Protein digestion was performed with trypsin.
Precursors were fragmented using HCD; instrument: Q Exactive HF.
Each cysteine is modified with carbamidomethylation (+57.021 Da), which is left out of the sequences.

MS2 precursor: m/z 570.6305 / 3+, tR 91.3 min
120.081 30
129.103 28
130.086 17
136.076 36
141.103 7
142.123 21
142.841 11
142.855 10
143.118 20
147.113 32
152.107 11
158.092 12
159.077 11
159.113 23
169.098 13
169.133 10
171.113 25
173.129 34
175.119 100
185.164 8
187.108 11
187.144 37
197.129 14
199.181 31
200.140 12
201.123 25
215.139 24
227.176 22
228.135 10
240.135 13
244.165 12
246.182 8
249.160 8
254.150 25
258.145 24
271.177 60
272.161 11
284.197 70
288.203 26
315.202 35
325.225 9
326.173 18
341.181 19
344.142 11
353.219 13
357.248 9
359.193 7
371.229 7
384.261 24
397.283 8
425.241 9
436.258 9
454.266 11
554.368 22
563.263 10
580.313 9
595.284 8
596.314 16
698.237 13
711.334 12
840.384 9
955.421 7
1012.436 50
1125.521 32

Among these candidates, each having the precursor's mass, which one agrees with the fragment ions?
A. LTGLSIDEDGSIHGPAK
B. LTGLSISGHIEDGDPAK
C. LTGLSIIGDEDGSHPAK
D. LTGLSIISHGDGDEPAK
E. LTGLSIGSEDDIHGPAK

C - LTGLSIIGDEDGSHPAK. Counting the matched b and y ions gives 6 for A, 6 for B, 10 for C, 7 for D and 6 for E.

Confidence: 98%
Identified fragments: 284.197 -> int(IIG) | 1012.436 -> y10 | 187.144 -> a2 | 315.202 -> y3 | 147.113 -> y1 | 1125.521 -> y11 | 129.103 -> y1-H2O | 254.150 -> b3-H2O | 201.123 -> y2-NH3 | 215.139 -> b2 | 258.145 -> int(GLS) | 130.086 -> y1-NH3 | 596.314 -> y6 | 197.129 -> b2-H2O | 240.135 -> int(GLS-H2O) | 200.140 -> y2-H2O | 244.165 -> a3 | 454.266 -> b5-H2O | 272.161 -> b3 | 563.263 -> y11++ | 840.384 -> y8 | 371.229 -> int(GLSI) | 359.193 -> int(TGLS) | 955.421 -> y9